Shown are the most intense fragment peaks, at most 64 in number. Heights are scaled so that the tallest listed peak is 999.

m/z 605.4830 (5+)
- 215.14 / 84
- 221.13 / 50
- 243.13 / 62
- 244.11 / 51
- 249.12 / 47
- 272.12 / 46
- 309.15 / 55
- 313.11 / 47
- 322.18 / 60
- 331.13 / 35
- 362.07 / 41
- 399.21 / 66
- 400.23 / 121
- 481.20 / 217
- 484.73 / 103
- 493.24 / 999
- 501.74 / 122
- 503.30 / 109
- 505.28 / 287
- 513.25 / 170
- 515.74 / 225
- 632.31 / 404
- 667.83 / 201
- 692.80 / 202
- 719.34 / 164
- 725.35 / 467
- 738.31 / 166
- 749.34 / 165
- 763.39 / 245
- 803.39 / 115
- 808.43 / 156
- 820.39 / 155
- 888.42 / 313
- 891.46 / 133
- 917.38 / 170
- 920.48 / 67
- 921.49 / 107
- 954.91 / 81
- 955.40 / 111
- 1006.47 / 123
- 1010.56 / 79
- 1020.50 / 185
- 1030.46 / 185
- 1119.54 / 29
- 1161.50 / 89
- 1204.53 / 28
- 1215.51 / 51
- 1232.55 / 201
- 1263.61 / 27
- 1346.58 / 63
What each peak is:
| m/z | ion |
|---|---|
| 725.35 | y13^2+ |
| 632.31 | y11^2+ |
| 763.39 | y6 |
| 515.74 | b8^2+ |
| 667.83 | y12^2+ |
| 1232.55 | b10 |
| 1020.50 | y8 |
| 1030.46 | b8 |
| 513.25 | y4 |
| 917.38 | b7 |
| 738.31 | b12^2+ |
| 891.46 | y7 |
| 501.74 | y8-H2O^2+ |
| 803.39 | y15^2+ |
| 1161.50 | b9 |
| 399.21 | y3 |
| 244.11 | internal WG |
| 1215.51 | b10-NH3 |
| 272.12 | internal GVD |
| 331.13 | internal DAGS |
| 1263.61 | y11 |
Best match: QQREEMDLMAWGVDAGSVEQHINSHR
Assignment confidence: near certain, 99%
Modifications: none | Formula: C125H195N41O43S2 | Calculated monoisotopic mass: 3022.3774 Da | Precursor mass error: +0.4 ppm | Explained intensity: 45% | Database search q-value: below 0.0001 | Order not shown by the fragments: Q1-D7, G16-V18, H21-I22, S24-R26

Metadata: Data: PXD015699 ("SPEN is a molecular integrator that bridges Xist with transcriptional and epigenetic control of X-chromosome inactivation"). Material from Mus musculus was analysed. The protease here was trypsin. Spectra were recorded on Q Exactive HF-X using HCD fragmentation.